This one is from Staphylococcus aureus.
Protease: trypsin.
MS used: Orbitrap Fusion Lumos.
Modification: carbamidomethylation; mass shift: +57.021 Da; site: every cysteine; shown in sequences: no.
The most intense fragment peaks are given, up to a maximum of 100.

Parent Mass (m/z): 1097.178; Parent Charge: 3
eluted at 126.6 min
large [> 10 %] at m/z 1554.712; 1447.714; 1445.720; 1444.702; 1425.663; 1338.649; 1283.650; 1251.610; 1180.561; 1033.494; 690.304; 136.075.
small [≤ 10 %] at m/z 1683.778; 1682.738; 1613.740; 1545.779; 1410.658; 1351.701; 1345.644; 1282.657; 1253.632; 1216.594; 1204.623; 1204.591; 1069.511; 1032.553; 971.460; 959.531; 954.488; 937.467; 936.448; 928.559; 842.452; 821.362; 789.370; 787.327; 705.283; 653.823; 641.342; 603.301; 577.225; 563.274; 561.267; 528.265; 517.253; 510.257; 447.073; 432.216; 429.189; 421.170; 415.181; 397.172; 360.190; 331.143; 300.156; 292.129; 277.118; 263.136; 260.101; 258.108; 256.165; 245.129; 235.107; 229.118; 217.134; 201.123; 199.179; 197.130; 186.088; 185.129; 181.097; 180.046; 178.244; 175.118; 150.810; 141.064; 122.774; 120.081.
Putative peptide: EVADLIQNADFEVYQESSAFPFVEEQER
Certainty: 0.99
Chemical formula: C146H213N35O52 | Theoretical neutral mass: 3288.5099 Da | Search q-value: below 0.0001 | Order not shown by the fragments: E1-V2, Q7-A9, Q26-E27
Ions assigned: 1033.494 [y8], 1180.561 [y9], 1251.610 [y10], 1425.663 [y12], 1554.712 [y13], 136.075 [Y immonium], 1338.649 [y11], 690.304 [y5], 1444.702 [b13], 175.118 [y1], 936.448 [y7], 1345.644 [b12], 120.081 [F immonium], 789.370 [y6], 292.129 [internal-YQ], 937.467 [b9-NH3], 258.108 [internal-QE], 229.118 [b2], 1069.511 [b10], 1216.594 [b11], 954.488 [b9], 1682.738 [y14], 510.257 [b5-H2O], 201.123 [a2], 641.342 [b6], 397.172 [b4-H2O], 561.267 [y4], 528.265 [b5], 300.156 [b3], 217.134 [internal-FP-CO], 245.129 [internal-FP], 432.216 [y3], 421.170 [internal-YQE], 517.253 [y8(2+)], 415.181 [b4], 263.136 [internal-VY], 277.118 [internal-FE], 186.088 [internal-NA]